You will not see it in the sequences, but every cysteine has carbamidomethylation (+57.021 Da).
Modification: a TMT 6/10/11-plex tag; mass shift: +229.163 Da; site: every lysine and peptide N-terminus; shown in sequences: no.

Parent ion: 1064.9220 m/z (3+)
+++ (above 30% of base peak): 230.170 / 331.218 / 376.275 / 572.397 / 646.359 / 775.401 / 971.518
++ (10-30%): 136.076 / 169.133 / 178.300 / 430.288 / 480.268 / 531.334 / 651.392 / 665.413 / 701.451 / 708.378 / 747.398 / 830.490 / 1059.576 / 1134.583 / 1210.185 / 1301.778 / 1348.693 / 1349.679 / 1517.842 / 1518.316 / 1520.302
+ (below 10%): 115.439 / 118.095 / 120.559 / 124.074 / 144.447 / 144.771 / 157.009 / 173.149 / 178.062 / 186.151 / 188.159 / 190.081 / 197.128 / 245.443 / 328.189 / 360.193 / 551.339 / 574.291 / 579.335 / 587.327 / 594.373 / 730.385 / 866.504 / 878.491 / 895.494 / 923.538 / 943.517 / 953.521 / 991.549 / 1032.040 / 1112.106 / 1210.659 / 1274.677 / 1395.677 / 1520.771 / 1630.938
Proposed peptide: TVTDEPVYVDLTLSENKEEPVK [99%]
Modifications: only the fixed ones; Formula: C134[13C]12H237N28[15N]3O47; Calculated mass: 3191.7422 Da; Precursor mass error: +0.6 ppm; Intensity explained: 66%; From protein: WD repeat-containing protein 43 (Wdr43, Q6ZQL4); Observed mass: 3191.744 Da; Stretches of unproven order: P6-V7, V9-D10, S14-E15, P20-V21
Peak assignments:
Y immonium 136.08
int(PV-CO) 169.13
int(PV) 197.13
cleaved tag 230.17
int(VDL) 328.19
b1 331.22
int(PVY) 360.19
y1 376.28
b2 430.29
b3 531.33
y3 572.40
int(PVYVD) 574.29
y6++ 594.37
b4 646.36
y7++ 651.39
y4 701.45
b5 775.40
y5 830.49
y11++ 866.50
b7-H2O 953.52
b7 971.52
b8 1134.58
y7 1301.78
b10 1348.69
y9 1517.84
y10 1630.94

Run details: Organisms in this study: Homo sapiens and Mus musculus. Recorded for this sample: method: TMT isobaric labelling, high pH reversed-phase fractionation, nanoLC-MS/MS DDA; fraction: fraction 10. Digestion of the proteins employed trypsin. Fragmentation type: HCD.